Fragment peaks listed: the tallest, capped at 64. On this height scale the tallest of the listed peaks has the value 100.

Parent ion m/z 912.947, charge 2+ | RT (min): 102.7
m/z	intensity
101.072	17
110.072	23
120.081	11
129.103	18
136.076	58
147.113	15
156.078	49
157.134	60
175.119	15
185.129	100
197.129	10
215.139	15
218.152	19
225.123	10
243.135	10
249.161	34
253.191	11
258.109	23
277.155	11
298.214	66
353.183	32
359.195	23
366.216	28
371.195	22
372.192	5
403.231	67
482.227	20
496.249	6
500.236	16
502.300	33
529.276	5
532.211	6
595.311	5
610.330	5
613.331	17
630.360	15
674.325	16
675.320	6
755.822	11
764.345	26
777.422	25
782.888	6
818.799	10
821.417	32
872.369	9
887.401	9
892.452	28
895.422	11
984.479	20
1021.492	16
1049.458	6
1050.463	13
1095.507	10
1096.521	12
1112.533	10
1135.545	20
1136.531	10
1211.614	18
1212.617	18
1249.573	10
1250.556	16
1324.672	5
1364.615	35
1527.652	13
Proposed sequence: AIIYN(deam)NNEDFQVGQAK (weak); AIIYNN(deam)NEDFQVGQAK (very weak); AIIYNNN(deam)EDFQVGQAK (very weak)
Localization is not certain.
Precursor neutral mass: 1823.879 Da
Peak identities, taking the likeliest candidate: Imm-Q = 101.07, Imm-F = 120.08, y1-H2O = 129.10, Imm-Y = 136.08, y1 = 147.11, a2 = 157.13, b2 = 185.13, y2 = 218.15, internal IY-CO = 249.16, internal IY = 277.16, b3 = 298.21, y4 = 403.23, y5 = 502.30, y6-NH3 = 613.33, y6 = 630.36, y13-NH3++ = 755.82, y13++ = 764.35, y7 = 777.42, y8 = 892.45, y9 = 1021.49, y10 = 1135.55, y11 = 1249.57, y12 = 1364.62, y13 = 1527.65

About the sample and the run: Organism of origin: Homo sapiens. Ion dissociation was performed by HCD.